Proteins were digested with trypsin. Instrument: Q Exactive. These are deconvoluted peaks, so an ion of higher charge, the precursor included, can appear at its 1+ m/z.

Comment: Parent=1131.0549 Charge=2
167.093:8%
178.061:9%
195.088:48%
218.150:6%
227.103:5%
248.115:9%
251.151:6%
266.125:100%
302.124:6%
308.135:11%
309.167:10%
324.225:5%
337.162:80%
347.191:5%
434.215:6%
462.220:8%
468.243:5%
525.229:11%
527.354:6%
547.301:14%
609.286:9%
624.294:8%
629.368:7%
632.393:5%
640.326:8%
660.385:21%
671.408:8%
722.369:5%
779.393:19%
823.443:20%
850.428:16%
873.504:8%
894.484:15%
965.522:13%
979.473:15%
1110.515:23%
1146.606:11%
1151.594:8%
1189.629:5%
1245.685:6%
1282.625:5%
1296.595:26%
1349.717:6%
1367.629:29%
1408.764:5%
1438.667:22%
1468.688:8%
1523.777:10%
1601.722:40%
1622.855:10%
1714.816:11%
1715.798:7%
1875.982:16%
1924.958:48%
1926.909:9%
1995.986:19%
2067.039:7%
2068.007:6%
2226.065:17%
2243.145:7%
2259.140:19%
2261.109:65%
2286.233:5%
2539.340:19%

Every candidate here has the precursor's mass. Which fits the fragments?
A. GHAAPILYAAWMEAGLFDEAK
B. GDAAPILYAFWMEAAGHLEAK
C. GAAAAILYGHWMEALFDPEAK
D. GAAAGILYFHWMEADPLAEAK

Best fit: A
Matching the b and y ions to the spectrum gives 28 for A, 2 for B, 2 for C and 2 for D.

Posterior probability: 99%
Peak assignments: y2 at 218.15, y3 at 347.19, y4 at 462.22, y5 at 609.29, y6 at 722.37, y7 at 779.39, y8 at 850.43, y9 at 979.47, y10 at 1110.52, y11 at 1296.60, y12 at 1367.63, y13 at 1438.67, y14 at 1601.72, y15 at 1714.82, y17 at 1924.96, y18 at 1995.99, y19 at 2067.04, b2 at 195.09, b3 at 266.13, b4 at 337.16, b5 at 434.22, b6 at 547.30, b7 at 660.39, b8 at 823.44, b9 at 894.48, b10 at 965.52, b11 at 1151.59, b12 at 1282.63, b3-18 at 248.12, a2 at 167.09, a4 at 309.17, precursor at 2261.11, int PILYAA at 629.37